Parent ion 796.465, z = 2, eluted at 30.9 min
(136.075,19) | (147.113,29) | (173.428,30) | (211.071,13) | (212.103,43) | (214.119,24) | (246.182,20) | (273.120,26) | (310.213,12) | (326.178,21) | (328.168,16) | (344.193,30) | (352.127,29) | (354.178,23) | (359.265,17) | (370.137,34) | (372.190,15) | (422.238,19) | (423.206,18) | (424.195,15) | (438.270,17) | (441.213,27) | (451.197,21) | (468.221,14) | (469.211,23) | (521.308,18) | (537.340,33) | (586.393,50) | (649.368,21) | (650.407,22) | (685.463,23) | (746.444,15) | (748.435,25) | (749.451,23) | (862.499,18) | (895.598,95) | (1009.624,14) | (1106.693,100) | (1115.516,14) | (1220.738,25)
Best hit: GTGGVNPNPLVGAVIVK
Confidence: firm
Modifications: none
Formula: C71H122N20O21
Explained intensity: 60%
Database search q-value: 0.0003
Protein: Riboflavin biosynthesis protein RibD (ribD, D5RAX3)
Protein positions: 20-36
Organism: Fusobacterium nucleatum
Peak identities:
- 147.11: y1
- 246.18: y2
- 359.27: y3
- 586.39: y6
- 685.46: y7
- 895.60: y9
- 1106.69: y11
- 1220.74: y12
- 273.12: b4
- 372.19: b5
- 354.18: b5-H2O
- 468.22: b6-H2O
- 344.19: a5
- 212.10: int(NP)
- 214.12: int(VN)
- 310.21: int(PLV)
- 422.24: int(PNPL)
- 438.27: int(PLVGA)
- 521.31: int(PNPLV)
- 537.34: int(PLVGAV)

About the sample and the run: Species of origin: Fusobacterium nucleatum subsp. nucleatum ATCC 23726. Experimental condition: strain: ATCC 23726. Protease used: trypsin. Acquisition details: instrument Orbitrap Fusion, fragmentation HCD.